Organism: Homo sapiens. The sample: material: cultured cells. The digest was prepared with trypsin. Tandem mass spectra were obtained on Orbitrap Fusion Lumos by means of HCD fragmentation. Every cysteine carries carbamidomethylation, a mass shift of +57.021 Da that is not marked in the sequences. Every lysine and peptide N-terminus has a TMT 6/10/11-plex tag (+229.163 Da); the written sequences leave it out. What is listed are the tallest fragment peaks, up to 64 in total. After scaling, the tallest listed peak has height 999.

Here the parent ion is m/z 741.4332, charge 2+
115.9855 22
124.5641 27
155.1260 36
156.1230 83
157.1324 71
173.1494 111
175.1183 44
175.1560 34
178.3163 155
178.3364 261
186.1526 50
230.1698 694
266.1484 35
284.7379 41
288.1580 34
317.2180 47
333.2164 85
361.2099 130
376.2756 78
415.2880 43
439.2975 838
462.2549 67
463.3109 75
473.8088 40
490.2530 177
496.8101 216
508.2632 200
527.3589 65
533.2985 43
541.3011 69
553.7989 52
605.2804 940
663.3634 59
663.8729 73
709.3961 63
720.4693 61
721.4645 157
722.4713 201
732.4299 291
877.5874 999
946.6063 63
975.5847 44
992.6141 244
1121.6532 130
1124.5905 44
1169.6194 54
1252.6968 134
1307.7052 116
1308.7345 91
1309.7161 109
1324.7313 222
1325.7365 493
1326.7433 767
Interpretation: MEN(deam)GKSK, fairly confident
PTMs: deamidation on N3 | Chemical formula: C55[13C]12H115N12[15N]3O19S | Precursor error: -0.6 ppm | Matched intensity: 55% | Backbone bonds with an ion: 5 of 6 | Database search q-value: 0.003 | Residues the ladder does not order: G4-K5
Assigned peaks: 376.28 is y1, 463.31 is y2, 877.59 is y4, 439.30 is y4++, 992.61 is y5, 496.81 is y5++, 1121.65 is y6, 361.21 is b1, 490.25 is b2, 605.28 is b3, 553.80 is b6++, 975.58 is y5-NH3, 333.22 is a1, 462.25 is a2, 732.43 is precursor-H2O++, 415.29 is internal-GK, 230.17 is intact tag